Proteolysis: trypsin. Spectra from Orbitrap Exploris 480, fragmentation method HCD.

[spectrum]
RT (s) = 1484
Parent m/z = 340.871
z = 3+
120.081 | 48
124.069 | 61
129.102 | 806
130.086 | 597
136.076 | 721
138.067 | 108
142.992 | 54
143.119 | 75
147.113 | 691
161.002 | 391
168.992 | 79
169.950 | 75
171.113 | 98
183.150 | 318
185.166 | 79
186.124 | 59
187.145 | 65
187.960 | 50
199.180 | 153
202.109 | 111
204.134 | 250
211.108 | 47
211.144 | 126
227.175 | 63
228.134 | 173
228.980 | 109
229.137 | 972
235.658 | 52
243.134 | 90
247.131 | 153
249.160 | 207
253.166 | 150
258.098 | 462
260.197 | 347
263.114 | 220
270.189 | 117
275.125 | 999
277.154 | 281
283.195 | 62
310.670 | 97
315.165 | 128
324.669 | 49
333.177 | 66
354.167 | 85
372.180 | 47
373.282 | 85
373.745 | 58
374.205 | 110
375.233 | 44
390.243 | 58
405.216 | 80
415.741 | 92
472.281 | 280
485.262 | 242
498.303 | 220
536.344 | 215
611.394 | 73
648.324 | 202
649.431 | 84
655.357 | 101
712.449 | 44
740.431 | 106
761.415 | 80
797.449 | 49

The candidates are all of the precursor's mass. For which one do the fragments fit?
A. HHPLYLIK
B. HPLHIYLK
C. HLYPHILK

A.

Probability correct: 0.99
Ion assignments: 129.102 y1-H2O | 130.086 y1-NH3 | 136.076 Imm-Y | 138.067 b2++ | 147.113 y1 | 183.150 int. PL-CO | 187.145 y3++ | 199.180 int. LI-CO | 211.144 int. PL | 227.175 int. LI | 243.134 b4++ | 247.131 a2 | 249.160 int. LY-CO | 260.197 y2 | 275.125 b2 | 277.154 int. LY | 324.669 b5++ | 354.167 b3-H2O | 372.180 b3 | 373.282 y3 | 373.745 y6++ | 390.243 int. LYL | 485.262 b4 | 536.344 y4 | 648.324 b5 | 649.431 y5 | 761.415 b6